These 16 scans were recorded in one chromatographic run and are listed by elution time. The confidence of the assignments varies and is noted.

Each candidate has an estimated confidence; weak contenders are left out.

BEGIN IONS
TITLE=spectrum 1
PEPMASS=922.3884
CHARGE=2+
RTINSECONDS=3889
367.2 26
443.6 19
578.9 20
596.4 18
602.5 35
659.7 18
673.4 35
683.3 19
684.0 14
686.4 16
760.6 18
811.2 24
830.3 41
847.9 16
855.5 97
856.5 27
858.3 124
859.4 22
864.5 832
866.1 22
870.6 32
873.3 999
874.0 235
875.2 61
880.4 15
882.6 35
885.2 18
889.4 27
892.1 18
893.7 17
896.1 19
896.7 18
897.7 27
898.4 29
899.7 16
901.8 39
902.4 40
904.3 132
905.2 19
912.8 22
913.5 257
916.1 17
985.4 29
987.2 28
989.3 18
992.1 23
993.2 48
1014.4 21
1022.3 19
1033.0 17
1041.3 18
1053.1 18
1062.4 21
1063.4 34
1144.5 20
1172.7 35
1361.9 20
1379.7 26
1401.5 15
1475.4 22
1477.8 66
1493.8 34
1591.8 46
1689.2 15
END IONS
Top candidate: [TMT6plex]-NVTESSS[Phospho]FSGGDNPH 65%; or [TMT6plex]-NVTESS[Phospho]SFSGGDNPH 15%
Peaks accounted for, taking the likeliest candidate: 367.2 is y3, 673.4 is b4, 1014.4 is b7, 1477.8 is b12, 1591.8 is b13, 1063.4 is b8-H3PO4, 1379.7 is b12-H3PO4, 1493.8 is b13-H3PO4, 873.3 is p-H3PO4++, 913.5 is p-H2O++

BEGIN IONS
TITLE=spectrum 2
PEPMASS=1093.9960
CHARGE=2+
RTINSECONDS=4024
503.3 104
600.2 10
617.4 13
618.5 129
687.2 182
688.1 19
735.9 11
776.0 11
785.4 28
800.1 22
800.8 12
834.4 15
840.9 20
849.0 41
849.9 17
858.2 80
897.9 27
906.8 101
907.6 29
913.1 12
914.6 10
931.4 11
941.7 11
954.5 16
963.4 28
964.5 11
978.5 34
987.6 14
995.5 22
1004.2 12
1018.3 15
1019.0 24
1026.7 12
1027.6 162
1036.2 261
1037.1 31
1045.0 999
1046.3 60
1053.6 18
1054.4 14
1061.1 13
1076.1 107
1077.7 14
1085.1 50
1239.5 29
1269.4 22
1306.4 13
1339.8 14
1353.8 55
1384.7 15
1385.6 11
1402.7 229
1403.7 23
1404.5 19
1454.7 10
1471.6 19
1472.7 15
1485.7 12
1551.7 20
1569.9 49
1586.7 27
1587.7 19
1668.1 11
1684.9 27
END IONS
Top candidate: [TMT6plex]-GTDDS[Phospho]PK[TMT6plex]NSQEDLQD 99%
Precursor mass error: -0.3 ppm
Peaks accounted for: 1402.7 is y10, 1569.9 is y11, 1684.9 is y12, 503.3 is b3, 618.5 is b4, 785.4 is b5, 1239.5 is b7, 1353.8 is b8, 906.8 is b12++, 1027.6 is b14++, 1586.7 is y12-H3PO4, 687.2 is b5-H3PO4, 858.2 is b12-H3PO4++, 978.5 is b14-H3PO4++, 1045.0 is p-H3PO4++, 1085.1 is p-H2O++, 688.1 is b5-H3PO4 13C, 1403.7 is y10 13C, 1587.7 is y12-H3PO4 13C

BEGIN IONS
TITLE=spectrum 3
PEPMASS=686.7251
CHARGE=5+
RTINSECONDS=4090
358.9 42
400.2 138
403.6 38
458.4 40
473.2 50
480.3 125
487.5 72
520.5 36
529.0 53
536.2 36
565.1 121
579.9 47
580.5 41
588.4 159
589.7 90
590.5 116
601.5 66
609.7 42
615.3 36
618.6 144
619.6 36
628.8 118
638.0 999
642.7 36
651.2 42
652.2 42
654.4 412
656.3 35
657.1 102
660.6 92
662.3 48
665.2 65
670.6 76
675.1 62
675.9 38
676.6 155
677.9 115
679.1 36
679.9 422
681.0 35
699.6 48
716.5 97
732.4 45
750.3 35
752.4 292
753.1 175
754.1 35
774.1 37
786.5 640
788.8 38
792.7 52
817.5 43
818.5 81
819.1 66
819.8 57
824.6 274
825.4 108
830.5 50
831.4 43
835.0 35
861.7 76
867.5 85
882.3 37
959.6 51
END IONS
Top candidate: [TMT6plex]-AVSNDNEDTN[Deamidated]GDGVHEITSRDS[Phospho]PVHPK[TMT6plex] 35%
Peaks accounted for: 473.2 is y2, 638.0 is y14+++, 786.5 is y19+++, 824.6 is y20+++, 867.5 is y21+++, 400.2 is b2, 601.5 is b4, 716.5 is b5, 830.5 is b6, 480.3 is b7++, 588.4 is b9++

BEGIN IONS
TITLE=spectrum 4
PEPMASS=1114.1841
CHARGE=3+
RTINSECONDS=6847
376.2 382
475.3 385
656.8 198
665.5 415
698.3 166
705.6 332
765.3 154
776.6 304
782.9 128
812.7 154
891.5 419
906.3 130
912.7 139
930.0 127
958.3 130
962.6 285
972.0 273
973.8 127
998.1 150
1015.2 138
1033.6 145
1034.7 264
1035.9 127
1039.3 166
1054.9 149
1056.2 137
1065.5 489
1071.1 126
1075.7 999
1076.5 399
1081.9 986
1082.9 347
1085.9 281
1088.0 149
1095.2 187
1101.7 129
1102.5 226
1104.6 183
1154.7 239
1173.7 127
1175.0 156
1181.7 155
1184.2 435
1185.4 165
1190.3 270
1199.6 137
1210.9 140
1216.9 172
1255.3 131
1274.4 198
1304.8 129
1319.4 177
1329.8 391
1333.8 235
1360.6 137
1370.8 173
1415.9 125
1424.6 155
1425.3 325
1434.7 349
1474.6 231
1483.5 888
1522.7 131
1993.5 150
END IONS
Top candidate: [TMT6plex]-M[Oxidation]DDPAAPGPAGSPANDNGNGNGNGNGNGN[Deamidated]GGK[TMT6plex] 15%; or [TMT6plex]-M[Oxidation]DDPAAPGPAGSPANDNGNGNGNGNGN[Deamidated]GNGGK[TMT6plex] 10%; or [TMT6plex]-DFGFGM[Oxidation]TC[Carbamidomethyl]QYQSDFLSVGGFDMEVK[TMT6plex] picked at isotope +1 10%; or [TMT6plex]-M[Oxidation]DDPAAPGPAGSPANDNGNGN[Deamidated]GNGNGNGNGGK[TMT6plex] 5%
Peaks accounted for, taking the likeliest candidate: 376.2 is y1, 776.6 is y6, 1015.2 is y20++, 1199.6 is y25++, 1319.4 is y28++, 1425.3 is y30++, 656.8 is b12++, 705.6 is b13++, 912.7 is b17++, 998.1 is b19++, 1483.5 is b31++

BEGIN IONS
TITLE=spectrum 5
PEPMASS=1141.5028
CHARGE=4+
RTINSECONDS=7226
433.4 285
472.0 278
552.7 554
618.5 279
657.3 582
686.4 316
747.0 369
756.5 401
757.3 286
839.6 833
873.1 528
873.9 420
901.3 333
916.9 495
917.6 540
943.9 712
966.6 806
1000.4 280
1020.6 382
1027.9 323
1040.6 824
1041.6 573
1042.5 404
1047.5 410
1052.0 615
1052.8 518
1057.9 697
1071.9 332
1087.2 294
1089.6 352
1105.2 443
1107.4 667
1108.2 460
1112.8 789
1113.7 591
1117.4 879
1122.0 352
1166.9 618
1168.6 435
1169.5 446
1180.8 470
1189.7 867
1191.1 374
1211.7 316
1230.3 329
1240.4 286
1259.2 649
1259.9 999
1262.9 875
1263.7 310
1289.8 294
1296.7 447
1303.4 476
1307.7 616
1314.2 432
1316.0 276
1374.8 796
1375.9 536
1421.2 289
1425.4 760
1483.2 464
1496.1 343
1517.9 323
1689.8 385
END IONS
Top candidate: [TMT6plex]-FTGYQTIQQQSSSETEGEGGNTADASS[Phospho]EEEGDRVEDGK[TMT6plex] picked at isotope +1 35%; or [TMT6plex]-FTGYQTIQQQSSSETEGEGGNTADAS[Phospho]SEEEGDRVEDGK[TMT6plex] picked at isotope +1 30%; or [TMT6plex]-FTGYQTIQQQSSSETEGEGGN[Deamidated]TADAS[Phospho]SEEEGDRVEDGK[TMT6plex] 10%
Peaks accounted for, taking the likeliest candidate: 433.4 is y2, 1047.5 is y7, 1166.9 is y20++, 1259.9 is y22++, 1374.8 is y24++, 916.9 is y24+++, 1040.6 is b7, 1168.6 is b8, 1296.7 is b9, 1230.3 is b21++, 1316.0 is b23++, 1240.4 is y33-H2O+++, 1041.6 is b7 13C

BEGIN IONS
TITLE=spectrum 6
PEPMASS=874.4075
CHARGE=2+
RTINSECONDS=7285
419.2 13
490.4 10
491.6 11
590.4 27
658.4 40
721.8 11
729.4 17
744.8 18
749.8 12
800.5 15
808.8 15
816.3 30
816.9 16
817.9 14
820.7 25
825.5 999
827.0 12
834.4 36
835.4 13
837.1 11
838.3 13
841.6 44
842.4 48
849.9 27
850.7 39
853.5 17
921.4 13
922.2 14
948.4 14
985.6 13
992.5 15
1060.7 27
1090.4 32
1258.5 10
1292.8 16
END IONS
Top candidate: [TMT6plex]-QYS[Phospho]MEAAPAAPFR 99%
Precursor mass error: +0.1 ppm
Peaks accounted for: 419.2 is y3, 658.4 is y6, 1090.4 is b7, 1258.5 is b9, 590.4 is b3-H3PO4, 921.4 is b6-H3PO4, 992.5 is b7-H3PO4, 825.5 is p-H3PO4++

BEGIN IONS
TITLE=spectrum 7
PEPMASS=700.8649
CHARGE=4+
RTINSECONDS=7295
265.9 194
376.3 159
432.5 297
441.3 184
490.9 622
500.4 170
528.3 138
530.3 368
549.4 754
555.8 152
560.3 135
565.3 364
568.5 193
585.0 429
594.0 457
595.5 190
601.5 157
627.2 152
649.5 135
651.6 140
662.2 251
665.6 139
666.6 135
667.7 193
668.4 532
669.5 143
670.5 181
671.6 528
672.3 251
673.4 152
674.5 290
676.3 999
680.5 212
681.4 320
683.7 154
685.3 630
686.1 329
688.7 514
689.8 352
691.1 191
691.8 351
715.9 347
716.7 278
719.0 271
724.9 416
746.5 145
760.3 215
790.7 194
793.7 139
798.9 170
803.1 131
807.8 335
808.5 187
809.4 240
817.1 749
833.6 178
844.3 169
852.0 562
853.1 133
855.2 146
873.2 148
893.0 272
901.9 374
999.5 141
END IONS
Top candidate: [TMT6plex]-DVLGPSTVVANSDEPQHLT[Phospho]PGK[TMT6plex] picked at isotope +1 70%
Peaks accounted for: 376.3 is y1, 530.3 is y3, 265.9 is y3++, 594.0 is y8++, 852.0 is y13++, 668.4 is y16+++, 685.3 is b12++, 807.8 is b14++, 803.1 is y13-H3PO4++, 715.9 is y10++ or y19-H3PO4+++, 676.3 is p-H3PO4++++

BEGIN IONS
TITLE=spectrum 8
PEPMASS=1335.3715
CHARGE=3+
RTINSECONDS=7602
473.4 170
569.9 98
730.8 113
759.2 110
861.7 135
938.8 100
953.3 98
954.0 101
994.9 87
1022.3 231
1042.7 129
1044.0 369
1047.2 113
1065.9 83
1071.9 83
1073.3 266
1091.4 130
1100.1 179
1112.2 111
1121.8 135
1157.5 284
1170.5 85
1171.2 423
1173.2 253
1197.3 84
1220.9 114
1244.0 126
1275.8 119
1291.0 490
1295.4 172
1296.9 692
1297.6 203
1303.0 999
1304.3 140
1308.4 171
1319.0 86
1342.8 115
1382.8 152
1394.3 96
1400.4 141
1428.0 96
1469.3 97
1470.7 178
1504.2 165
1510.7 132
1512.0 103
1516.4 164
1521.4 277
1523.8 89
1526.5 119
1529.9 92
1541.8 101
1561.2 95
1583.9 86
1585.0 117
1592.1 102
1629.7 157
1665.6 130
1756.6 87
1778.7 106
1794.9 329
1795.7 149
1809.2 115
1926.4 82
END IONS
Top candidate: [TMT6plex]-ADPVLLN[Deamidated]NHSNLK[TMT6plex]PAPTVPAAPSS[Phospho]PDATSEPK[TMT6plex] 60%; or [TMT6plex]-ADPVLLNN[Deamidated]HSNLK[TMT6plex]PAPTVPAAPSS[Phospho]PDATSEPK[TMT6plex] 15%
Peaks accounted for, taking the likeliest candidate: 473.4 is y2, 1244.0 is y20++, 1469.3 is y24++, 1526.5 is y25++, 1583.9 is y26++, 1794.9 is y30++, 1197.3 is y30+++, 938.8 is b13++, 1121.8 is b17++, 1171.2 is b18++, 1291.0 is b21++, 1382.8 is b23++, 1308.4 is y22-H3PO4++, 1073.3 is y8 or b28-H3PO4+++, 1303.0 is p-H3PO4+++

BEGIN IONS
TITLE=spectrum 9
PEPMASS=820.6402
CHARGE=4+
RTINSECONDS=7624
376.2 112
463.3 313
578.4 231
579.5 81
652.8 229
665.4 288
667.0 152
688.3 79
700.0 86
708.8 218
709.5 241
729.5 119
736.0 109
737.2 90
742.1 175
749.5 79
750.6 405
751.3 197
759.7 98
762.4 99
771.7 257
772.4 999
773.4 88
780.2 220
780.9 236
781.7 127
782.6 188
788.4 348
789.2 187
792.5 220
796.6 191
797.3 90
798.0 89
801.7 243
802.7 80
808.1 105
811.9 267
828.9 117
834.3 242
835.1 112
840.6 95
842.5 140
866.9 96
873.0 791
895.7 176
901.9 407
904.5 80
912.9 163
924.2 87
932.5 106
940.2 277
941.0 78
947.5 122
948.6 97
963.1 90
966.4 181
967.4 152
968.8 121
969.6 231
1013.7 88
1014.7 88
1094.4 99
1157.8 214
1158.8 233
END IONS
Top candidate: [TMT6plex]-LLTSSHHNALLT[Phospho]PESDC[Carbamidomethyl]QWDSDSK[TMT6plex] 40%; or [TMT6plex]-LLTSSHHNALLTPES[Phospho]DC[Carbamidomethyl]QWDSDSK[TMT6plex] 40%; or [TMT6plex]-LLTS[Phospho]SHHNALLTPESDC[Carbamidomethyl]QWDSDSK[TMT6plex] 5%; or [TMT6plex]-LLTSS[Phospho]HHNALLTPESDC[Carbamidomethyl]QWDSDSK[TMT6plex] 5%
Peaks accounted for, taking the likeliest candidate: 376.2 is y1, 463.3 is y2, 578.4 is y3, 665.4 is y4, 780.2 is y5, 966.4 is y6, 1094.4 is y7, 932.5 is y13++, 1013.7 is b16++, 750.6 is b12-H3PO4++, 772.4 is b18+++ or y18-H3PO4+++, 1157.8 is b18++ or y18-H3PO4++, 579.5 is y3 13C

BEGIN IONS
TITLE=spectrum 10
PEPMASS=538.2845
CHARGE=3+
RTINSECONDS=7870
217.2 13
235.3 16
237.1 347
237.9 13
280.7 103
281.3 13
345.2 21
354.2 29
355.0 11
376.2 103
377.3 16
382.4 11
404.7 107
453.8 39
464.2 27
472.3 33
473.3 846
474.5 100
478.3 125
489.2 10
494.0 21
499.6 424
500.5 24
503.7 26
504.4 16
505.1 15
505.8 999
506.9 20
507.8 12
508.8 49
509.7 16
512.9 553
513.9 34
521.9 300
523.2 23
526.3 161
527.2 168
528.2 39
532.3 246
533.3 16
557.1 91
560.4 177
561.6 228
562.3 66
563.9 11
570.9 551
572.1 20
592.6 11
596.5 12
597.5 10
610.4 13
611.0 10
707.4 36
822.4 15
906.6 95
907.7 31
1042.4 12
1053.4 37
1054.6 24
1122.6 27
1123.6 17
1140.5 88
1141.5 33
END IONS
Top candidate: [TMT6plex]-SIS[Phospho]PPDFSPK[TMT6plex] 80%; or [TMT6plex]-S[Phospho]ISPPDFSPK[TMT6plex] 20%
Peaks accounted for, taking the likeliest candidate: 376.2 is y1, 473.3 is y2, 237.1 is y2++, 560.4 is y3, 280.7 is y3++, 707.4 is y4, 354.2 is y4++, 508.8 is y7++, 906.6 is b6, 453.8 is b6++, 1053.4 is b7, 527.2 is b7++, 1140.5 is b8, 570.9 is b8++, 404.7 is b6-H3PO4++, 478.3 is b7-H3PO4++, 1042.4 is b8-H3PO4, 1122.6 is b8-H2O, 521.9 is b8-H3PO4++, 561.6 is b8-H2O++, 505.8 is p-H3PO4+++, 532.3 is p-H2O+++, 377.3 is y1 13C, 474.5 is y2 13C, 907.7 is b6 13C, 1054.6 is b7 13C, 1123.6 is b8-H2O 13C, 1141.5 is b8 13C

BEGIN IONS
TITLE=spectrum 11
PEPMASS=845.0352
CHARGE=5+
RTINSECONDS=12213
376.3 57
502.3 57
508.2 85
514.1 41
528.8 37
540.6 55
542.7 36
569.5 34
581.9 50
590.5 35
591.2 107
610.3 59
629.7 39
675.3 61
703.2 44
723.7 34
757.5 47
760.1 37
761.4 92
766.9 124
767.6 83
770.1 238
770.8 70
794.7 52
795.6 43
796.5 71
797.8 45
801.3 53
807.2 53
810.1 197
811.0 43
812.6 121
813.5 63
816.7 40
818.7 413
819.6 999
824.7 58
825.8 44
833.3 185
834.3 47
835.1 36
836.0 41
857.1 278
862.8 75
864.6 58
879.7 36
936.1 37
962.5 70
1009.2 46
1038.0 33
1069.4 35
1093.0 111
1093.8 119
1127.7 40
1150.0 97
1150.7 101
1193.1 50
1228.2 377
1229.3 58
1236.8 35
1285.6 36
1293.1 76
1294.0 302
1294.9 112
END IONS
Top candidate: [TMT6plex]-ILLPQFGGYWIEGTNHEISSLPETEPLQS[Phospho]PTTK[TMT6plex] 80%
Peaks accounted for: 376.3 is y1, 675.3 is y4, 591.2 is y8++, 818.7 is y12++, 569.5 is b3, 794.7 is b5, 1093.0 is b17++, 1150.0 is b18++, 1193.1 is b19++, 1236.8 is b20++

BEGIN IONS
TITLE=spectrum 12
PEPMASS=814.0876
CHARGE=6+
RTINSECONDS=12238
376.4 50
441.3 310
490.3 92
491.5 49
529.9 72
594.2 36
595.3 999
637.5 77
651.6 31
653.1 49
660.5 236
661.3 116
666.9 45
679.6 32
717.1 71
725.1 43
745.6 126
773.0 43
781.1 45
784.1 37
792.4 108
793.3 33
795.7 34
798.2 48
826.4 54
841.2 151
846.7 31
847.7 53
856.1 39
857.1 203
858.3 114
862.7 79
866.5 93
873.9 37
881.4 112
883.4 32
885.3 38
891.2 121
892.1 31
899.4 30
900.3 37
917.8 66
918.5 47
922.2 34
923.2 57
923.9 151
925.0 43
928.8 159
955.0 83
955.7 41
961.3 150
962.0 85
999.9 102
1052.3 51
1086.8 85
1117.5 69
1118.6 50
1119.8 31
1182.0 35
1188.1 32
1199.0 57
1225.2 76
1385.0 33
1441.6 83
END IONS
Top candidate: [TMT6plex]-SQQQK[TMT6plex]PEEEAVSSSQS[Phospho]PTATEIPGPLGSGLMPPLPFFNK[TMT6plex] picked at isotope +1 45%; or [TMT6plex]-SQQQK[TMT6plex]PEEEAVSSS[Phospho]QSPTATEIPGPLGSGLMPPLPFFNK[TMT6plex] picked at isotope +1 10%; or [TMT6plex]-SQQQK[TMT6plex]PEEEAVSS[Phospho]SQSPTATEIPGPLGSGLMPPLPFFNK[TMT6plex] picked at isotope +1 10%; or [TMT6plex]-SQQQK[TMT6plex]PEEEAVSSSQSPTAT[Phospho]EIPGPLGSGLMPPLPFFNK[TMT6plex] picked at isotope +1 5%
Peaks accounted for, taking the likeliest candidate: 376.4 is y1, 490.3 is y2, 637.5 is y3, 881.4 is y5, 441.3 is y5++, 595.3 is y8++, 660.5 is y9++, 717.1 is y10++, 745.6 is y11++, 999.9 is y17++, 529.9 is b5++, 857.1 is b11++, 1441.6 is b22++

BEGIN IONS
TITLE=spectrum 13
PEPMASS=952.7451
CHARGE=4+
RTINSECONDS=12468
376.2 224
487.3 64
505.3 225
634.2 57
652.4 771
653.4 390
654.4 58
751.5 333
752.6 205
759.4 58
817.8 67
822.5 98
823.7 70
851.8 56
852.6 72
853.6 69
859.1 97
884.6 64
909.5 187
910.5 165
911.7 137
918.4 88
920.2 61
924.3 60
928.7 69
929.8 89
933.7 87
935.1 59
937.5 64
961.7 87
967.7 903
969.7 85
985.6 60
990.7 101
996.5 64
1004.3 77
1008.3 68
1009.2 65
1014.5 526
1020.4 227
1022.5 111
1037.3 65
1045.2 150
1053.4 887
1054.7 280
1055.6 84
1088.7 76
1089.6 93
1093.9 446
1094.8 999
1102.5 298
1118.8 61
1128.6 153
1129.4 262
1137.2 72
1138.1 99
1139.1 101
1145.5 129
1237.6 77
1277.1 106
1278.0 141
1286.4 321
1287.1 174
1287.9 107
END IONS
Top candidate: [TMT6plex]-FN[Deamidated]GSTEALDK[TMT6plex]LDADAVSPT[Phospho]VSQLSAVFEK[TMT6plex] 60%; or [TMT6plex]-FNGS[Phospho]TEALDK[TMT6plex]LDADAVSPTVSQLSAVFEK[TMT6plex] picked at isotope +1 10%; or [TMT6plex]-FNGSTEALDK[TMT6plex]LDADAVS[Phospho]PTVSQLSAVFEK[TMT6plex] picked at isotope +1 5%; or [TMT6plex]-FNGST[Phospho]EALDK[TMT6plex]LDADAVSPTVSQLSAVFEK[TMT6plex] picked at isotope +1 5%
Peaks accounted for, taking the likeliest candidate: 376.2 is y1, 505.3 is y2, 652.4 is y3, 751.5 is y4, 822.5 is y5, 909.5 is y6, 937.5 is b7, 1286.4 is b20++, 487.3 is y2-H2O, 1094.8 is y19-H3PO4++, 1045.2 is b16-H2O++, 1137.2 is b18-H2O++, 1277.1 is b20-H2O++, 1022.5 is y7 or a8, 653.4 is y3 13C, 752.6 is y4 13C

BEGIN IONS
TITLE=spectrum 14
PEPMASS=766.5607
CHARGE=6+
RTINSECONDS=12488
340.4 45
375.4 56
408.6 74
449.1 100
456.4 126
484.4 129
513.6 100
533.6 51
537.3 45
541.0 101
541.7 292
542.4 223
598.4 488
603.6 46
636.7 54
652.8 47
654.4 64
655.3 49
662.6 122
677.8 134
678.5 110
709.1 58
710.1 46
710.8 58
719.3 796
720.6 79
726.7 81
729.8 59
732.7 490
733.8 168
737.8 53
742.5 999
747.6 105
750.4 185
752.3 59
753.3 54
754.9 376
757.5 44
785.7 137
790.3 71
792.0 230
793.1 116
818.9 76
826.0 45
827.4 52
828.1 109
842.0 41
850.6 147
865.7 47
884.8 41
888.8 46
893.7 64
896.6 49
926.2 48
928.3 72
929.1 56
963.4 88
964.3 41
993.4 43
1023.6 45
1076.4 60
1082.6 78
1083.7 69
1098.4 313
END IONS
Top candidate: [TMT6plex]-IIPTLEEGLQLPS[Phospho]PTATSQLPLESDAVEC[Carbamidomethyl]LNYQHYK[TMT6plex] picked at isotope +1 60%; or [TMT6plex]-IIPTLEEGLQLPSPTATS[Phospho]QLPLESDAVEC[Carbamidomethyl]LNYQHYK[TMT6plex] picked at isotope +1 15%; or [TMT6plex]-IIPTLEEGLQLPSPTAT[Phospho]SQLPLESDAVEC[Carbamidomethyl]LNYQHYK[TMT6plex] picked at isotope +1 10%; or [TMT6plex]-IIPTLEEGLQLPSPT[Phospho]ATSQLPLESDAVEC[Carbamidomethyl]LNYQHYK[TMT6plex] picked at isotope +1 5%
Peaks accounted for, taking the likeliest candidate: 484.4 is y5++, 677.8 is y8++, 742.5 is y9++, 792.0 is y10++, 1098.4 is y16++, 456.4 is b2, 654.4 is b4, 896.6 is b6, 449.1 is b6++, 1082.6 is b8, 719.3 is b11++, 750.4 is p-H3PO4^6

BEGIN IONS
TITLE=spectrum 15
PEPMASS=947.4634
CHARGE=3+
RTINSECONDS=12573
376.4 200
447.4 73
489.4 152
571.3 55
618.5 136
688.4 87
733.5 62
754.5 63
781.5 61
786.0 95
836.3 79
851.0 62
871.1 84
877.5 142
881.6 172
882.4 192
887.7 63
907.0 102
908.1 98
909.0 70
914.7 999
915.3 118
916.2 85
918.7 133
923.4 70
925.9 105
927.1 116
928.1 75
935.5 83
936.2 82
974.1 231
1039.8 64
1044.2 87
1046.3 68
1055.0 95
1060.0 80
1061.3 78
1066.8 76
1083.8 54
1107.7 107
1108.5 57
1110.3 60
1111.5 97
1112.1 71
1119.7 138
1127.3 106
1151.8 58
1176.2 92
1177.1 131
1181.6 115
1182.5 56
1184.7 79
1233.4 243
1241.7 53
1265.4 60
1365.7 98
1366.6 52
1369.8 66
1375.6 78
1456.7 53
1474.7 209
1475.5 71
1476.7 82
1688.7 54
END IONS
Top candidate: [TMT6plex]-SMDSS[Phospho]DLSDGAVTLQEYLELK[TMT6plex] picked at isotope +1 35%; or [TMT6plex]-SMDS[Phospho]SDLSDGAVTLQEYLELK[TMT6plex] picked at isotope +1 30%; or [TMT6plex]-SMDSSDLS[Phospho]DGAVTLQEYLELK[TMT6plex] picked at isotope +1 15%; or [TMT6plex]-S[Phospho]MDSSDLSDGAVTLQEYLELK[TMT6plex] picked at isotope +1 10%
Peaks accounted for, taking the likeliest candidate: 376.4 is y1, 489.4 is y2, 618.5 is y3, 1151.8 is y7, 1375.6 is b11, 688.4 is b11++, 1474.7 is b12, 1688.7 is b14, 1055.0 is b17++, 1111.5 is b18++, 1176.2 is b19++, 1456.7 is b12-H2O, 1127.3 is b19-H3PO4++, 914.7 is p-H3PO4+++, 1475.5 is b12 13C

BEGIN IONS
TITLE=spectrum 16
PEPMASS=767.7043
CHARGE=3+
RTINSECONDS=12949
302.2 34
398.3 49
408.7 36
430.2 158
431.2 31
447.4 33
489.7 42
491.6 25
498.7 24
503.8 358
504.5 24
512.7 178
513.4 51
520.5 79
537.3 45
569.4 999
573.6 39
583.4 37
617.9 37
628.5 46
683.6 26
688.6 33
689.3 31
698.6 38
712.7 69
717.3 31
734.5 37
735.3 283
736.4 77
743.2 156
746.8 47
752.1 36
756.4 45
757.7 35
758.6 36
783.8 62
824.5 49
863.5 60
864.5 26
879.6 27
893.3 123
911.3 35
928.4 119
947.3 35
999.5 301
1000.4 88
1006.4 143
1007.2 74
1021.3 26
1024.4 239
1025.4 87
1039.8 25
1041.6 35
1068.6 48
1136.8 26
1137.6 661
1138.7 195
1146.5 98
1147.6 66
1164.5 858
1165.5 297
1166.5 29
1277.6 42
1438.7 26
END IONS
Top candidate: [TMT6plex]-LGGS[Phospho]AESLIPGFQPTQGDAF 90%
Precursor mass error: -0.8 ppm
Peaks accounted for: 537.3 is y5, 735.3 is y7, 863.5 is y8, 1164.5 is y11, 1277.6 is y12, 824.5 is b6, 911.3 is b7, 1024.4 is b8, 512.7 is b8++, 1137.6 is b9, 617.9 is b10++, 1438.7 is b12, 1068.6 is b19++, 717.3 is y7-H2O, 1146.5 is y11-H2O, 893.3 is b7-H2O, 1006.4 is b8-H2O, 736.4 is y7 13C, 864.5 is y8 13C, 1025.4 is b8 13C, 1138.7 is b9 13C, 1147.6 is y11-H2O 13C, 1165.5 is y11 13C

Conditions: The sample was sourced from Mus musculus. Sample conditions: material: striatum; treatment: L-DOPA; extract: phosphopeptide enrichment (Fe-NTA). Digestion enzyme: trypsin. Spectra were recorded on Orbitrap Fusion using CID fragmentation. MS2 resolution: low (0.5 m/z tolerance).